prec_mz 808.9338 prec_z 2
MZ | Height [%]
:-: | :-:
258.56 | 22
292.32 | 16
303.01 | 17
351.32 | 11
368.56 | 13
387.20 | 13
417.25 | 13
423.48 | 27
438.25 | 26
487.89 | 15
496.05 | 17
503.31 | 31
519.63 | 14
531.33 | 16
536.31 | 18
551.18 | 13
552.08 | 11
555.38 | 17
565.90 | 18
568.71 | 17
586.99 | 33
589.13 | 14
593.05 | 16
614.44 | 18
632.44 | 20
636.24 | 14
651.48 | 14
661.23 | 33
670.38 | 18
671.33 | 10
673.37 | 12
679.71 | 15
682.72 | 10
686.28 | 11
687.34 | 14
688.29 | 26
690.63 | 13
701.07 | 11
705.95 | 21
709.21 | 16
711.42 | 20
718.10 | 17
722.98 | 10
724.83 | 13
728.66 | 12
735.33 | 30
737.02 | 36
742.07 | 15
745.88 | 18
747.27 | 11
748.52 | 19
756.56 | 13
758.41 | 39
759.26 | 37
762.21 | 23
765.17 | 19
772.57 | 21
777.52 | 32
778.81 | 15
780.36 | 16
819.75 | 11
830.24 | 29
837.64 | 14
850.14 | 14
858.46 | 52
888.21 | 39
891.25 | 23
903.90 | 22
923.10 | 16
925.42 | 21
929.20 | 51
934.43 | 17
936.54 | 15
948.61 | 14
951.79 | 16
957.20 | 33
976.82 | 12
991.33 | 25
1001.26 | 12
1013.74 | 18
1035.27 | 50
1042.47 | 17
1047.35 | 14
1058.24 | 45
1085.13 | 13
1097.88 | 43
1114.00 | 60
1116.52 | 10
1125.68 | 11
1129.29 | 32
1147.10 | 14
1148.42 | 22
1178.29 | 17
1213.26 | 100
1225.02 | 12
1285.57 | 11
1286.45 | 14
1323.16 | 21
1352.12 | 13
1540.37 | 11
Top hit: [Carbamidomethyl]-TSGGQSLAELIVQEK
Confidence: 70%
Observed mass: 1615.853 Da
Annotated peaks:
mz,ion
503.31,y_4
858.46,y_7
929.20,y_8
1042.47,y_9
1129.29,y_10
686.28,y_13++
303.01,b_3
487.89,b_5
688.29,b_7
888.21,b_9
1001.26,b_10
1213.26,b_12

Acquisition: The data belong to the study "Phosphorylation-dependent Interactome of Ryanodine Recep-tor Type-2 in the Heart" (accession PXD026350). The biological material was derived from Mus musculus. Sample details: material: heart ventricle lysate. Digested with trypsin. These are CID spectra acquired on LTQ Orbitrap Discovery. Fragment masses are of low resolution, good to about 0.5 m/z.